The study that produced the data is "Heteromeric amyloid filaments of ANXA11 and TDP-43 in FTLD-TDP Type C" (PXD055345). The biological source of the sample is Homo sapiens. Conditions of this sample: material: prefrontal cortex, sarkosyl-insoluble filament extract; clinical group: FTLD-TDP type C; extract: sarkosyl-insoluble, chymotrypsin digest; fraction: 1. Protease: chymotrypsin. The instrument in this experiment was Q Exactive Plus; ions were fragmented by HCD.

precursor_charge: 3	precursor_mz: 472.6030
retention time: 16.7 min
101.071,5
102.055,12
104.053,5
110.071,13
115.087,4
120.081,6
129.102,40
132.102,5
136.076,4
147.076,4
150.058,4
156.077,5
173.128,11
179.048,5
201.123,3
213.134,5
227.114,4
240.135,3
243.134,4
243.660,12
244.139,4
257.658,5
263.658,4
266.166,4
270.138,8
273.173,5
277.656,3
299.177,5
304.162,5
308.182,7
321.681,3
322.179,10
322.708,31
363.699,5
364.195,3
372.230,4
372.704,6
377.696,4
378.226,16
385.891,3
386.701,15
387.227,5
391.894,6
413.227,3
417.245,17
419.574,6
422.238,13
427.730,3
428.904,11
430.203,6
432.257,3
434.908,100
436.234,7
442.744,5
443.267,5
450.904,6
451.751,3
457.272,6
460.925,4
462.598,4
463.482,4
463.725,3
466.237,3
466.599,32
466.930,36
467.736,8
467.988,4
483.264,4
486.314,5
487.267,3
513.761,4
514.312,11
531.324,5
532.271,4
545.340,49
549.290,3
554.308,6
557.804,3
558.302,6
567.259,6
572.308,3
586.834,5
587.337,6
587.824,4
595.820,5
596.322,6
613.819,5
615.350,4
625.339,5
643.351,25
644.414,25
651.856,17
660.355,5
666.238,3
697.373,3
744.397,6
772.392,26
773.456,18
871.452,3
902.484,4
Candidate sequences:
1) SRKAAEEVKREL (99%)
PTMs: none; Theoretical neutral mass: 1414.7892 Da; Cleavages seen: 9 of 11; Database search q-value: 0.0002; Protein's organism: Homo sapiens; Precursor neutral mass: 1414.787 Da; Residues the ladder does not order: S1-R2, R10-E11
Interpreted peaks:
132.102	y1
417.245	y3
545.340	y4
273.173	y4++
644.414	y5
322.708	y5++
773.456	y6
387.227	y6++
902.484	y7
451.751	y7++
487.267	y8++
586.834	y10++
244.139	b2
372.230	b3
443.267	b4
514.312	b5
257.658	b5++
643.351	b6
322.179	b6++
772.392	b7
386.701	b7++
871.452	b8
436.234	b8++
243.134	y2-H2O
378.226	y6-H2O++
442.744	y7-H2O++
227.114	b2-NH3
213.134	b4-H2O++
625.339	b6-H2O
377.696	b7-H2O++
486.314	a5
744.397	a7
466.599	precursor-H2O+++
466.930	precursor-NH3+++
102.055	imm(E)
587.337	y10++ isotope